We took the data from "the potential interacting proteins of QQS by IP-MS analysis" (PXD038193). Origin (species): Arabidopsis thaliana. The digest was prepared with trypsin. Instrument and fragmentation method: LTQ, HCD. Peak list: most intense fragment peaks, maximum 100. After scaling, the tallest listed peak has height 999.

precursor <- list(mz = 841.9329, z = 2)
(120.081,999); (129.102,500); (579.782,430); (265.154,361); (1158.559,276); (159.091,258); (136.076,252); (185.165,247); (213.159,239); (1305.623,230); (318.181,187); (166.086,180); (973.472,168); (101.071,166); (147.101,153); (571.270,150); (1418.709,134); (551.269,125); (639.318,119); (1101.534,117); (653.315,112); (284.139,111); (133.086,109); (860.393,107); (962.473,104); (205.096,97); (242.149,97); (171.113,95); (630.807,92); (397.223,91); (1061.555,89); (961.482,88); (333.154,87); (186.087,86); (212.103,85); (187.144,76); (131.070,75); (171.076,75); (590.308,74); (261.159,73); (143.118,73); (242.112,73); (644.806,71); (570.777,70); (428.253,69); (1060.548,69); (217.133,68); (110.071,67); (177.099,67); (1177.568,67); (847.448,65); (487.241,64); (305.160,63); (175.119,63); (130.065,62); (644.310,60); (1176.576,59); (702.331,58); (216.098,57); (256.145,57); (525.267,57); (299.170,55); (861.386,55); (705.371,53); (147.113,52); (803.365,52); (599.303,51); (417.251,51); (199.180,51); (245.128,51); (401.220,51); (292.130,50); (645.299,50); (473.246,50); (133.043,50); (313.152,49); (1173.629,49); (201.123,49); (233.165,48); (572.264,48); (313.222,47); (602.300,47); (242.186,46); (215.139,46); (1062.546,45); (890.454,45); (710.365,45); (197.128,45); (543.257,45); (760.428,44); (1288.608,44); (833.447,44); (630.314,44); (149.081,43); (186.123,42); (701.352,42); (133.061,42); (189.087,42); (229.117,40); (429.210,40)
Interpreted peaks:
  120.081 Imm-F
  579.782 b11^2+
  265.154 y2
  1158.559 b11
  1305.623 b12
  318.181 internal GFL
  166.086 y1
  973.472 b9
  101.071 Imm-Q
  571.270 b11-NH3^2+
  1418.709 b13
  551.269 b10^2+
  1101.534 b10
  653.315 b12^2+
  860.393 b8
  333.154 internal QGF
  644.806 b12-NH3^2+
  570.777 b11-H2O^2+
  428.253 b4
  487.241 b9^2+
  644.310 b12-H2O^2+
  525.267 b5-NH3
  299.170 internal GLQ
  803.365 b7
  417.251 internal GFLV
  133.043 Imm-C(cam)
  313.222 b3
  242.186 b2
  1288.608 b12-NH3
Suggested sequence: KLADNC(+57.02)TGLQGFLVF, near certain
Modified residues: carbamidomethylation on C6
Formula: C76H119N19O22S
Calculated monoisotopic mass: 1681.8498 Da
Explained intensity: 44%
Termini: one end was not made by the enzyme